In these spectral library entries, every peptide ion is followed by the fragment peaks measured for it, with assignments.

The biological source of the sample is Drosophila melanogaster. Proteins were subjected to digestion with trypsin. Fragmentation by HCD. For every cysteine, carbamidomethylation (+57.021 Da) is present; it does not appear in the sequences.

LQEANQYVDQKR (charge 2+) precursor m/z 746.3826
109.162;11 / 110.072;12 / 126.106;8 / 129.103;33 / 129.984;8 / 131.119;67
162.647;8 / 175.120;74 y1 / 187.072;17 / 201.275;8 / 210.026;11 / 214.156;13 a2
225.125;41 b2-NH3 / 242.151;100 b2 / 258.110;18 int(QE) / 303.216;11 y2 / 303.390;62 / 303.413;35
315.132;10 int(EAN) / 329.147;15 int(QEA) / 371.194;45 b3 / 399.428;10 / 416.215;12 / 431.275;48 y3
442.234;9 b4 / 443.190;15 int(QEAN) / 503.248;9 / 535.291;31 / 546.303;46 y4 / 556.275;10 b5
625.813;9 y10²⁺ / 645.370;42 y5 / 667.307;9 b6-NH3 / 674.095;30 / 681.333;10 y11-NH3²⁺ / 702.142;10
729.366;12 / 736.893;30 / 737.874;12 precursor-NH3²⁺ / 769.403;37 / 808.435;88 y6 / 839.393;13
919.476;13 y7-NH3 / 936.490;37 y7 / 1000.554;10 / 1033.515;11 y8-NH3 / 1047.510;10 / 1050.539;73 y8
1104.548;17 y9-NH3 / 1121.577;59 y9 / 1159.582;10 / 1232.614;14 y10-H2O / 1233.595;18 y10-NH3 / 1250.620;99 y10
1273.663;11 / 1316.667;15
ID confidence: very high

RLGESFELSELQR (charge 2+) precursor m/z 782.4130
102.056;15 imm E / 110.072;21 / 111.045;8 / 112.088;8 imm R-NH3 / 120.081;13 imm F / 129.103;65
130.087;13 / 133.087;56 / 136.076;29 / 147.113;24 / 155.071;15 / 157.109;9 y1-H2O
173.093;8 / 175.120;45 y1 / 177.113;16 / 185.129;11 / 187.145;14 / 201.087;15
207.113;8 / 209.799;37 / 209.814;100 / 209.825;33 / 210.025;9 / 215.140;10
226.120;12 / 228.135;8 / 242.188;10 / 262.141;24 / 275.104;15 / 286.153;8 y2-NH3
303.397;40 / 341.147;12 / 360.197;7 / 404.146;35 / 416.263;26 y3 / 443.216;13
456.259;9 b4 / 475.185;51 / 487.253;52 / 556.300;11 / 588.269;11 / 745.424;16 y6
747.372;47 / 761.404;8 / 773.400;10 / 773.901;59 precursor-NH3²⁺ / 795.451;74 / 797.439;8
815.437;23 / 817.432;9 / 819.404;12 b7 / 830.976;17 / 846.439;19 / 847.438;25
908.535;19 / 974.538;12 / 975.537;22 / 1019.520;10 b9 / 1108.568;15 y9 / 1148.567;32 b10
1262.652;8 / 1294.636;8 y11 / 1389.707;16 b12 / 1407.718;15 y12
ID confidence: very high

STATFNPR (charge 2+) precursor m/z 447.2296
101.072;5 / 102.056;5 / 110.072;5 / 112.088;3 imm R-NH3 / 115.087;3 / 116.071;36
120.082;15 imm F / 129.103;22 / 130.087;3 / 131.119;11 / 136.076;10 / 143.082;28
145.098;9 int(TA-CO) / 147.113;4 / 155.082;3 int(TA-H2O) / 158.093;5 y1-NH3 / 161.093;34 a2 / 171.077;37 b2-H2O
173.093;8 int(TA) / 173.129;4 / 175.120;21 y1 / 182.130;8 / 183.114;9 / 185.166;5
189.088;25 b2 / 197.093;3 / 200.140;5 / 209.454;9 / 209.467;27 / 210.080;4
210.125;3 / 221.130;3 / 225.125;5 / 228.135;3 / 232.141;4 / 242.115;19 b3-H2O
242.151;8 / 255.146;14 y2-NH3 / 272.173;18 y2 / 303.215;3 / 303.408;7 / 331.210;5
344.183;4 y6-H2O²⁺ / 369.189;4 y3-NH3 / 381.211;5 / 381.705;3 / 386.216;14 y3 / 429.242;3
430.251;7 / 450.284;4 / 533.285;40 y4 / 580.332;5 / 616.324;3 y5-H2O / 618.270;4
634.334;61 y5 / 644.320;4 / 650.365;14 / 651.368;39 / 687.360;15 y6-H2O / 692.360;3
705.371;100 y6 / 762.401;5 / 779.426;7 / 885.364;7
ID confidence: very high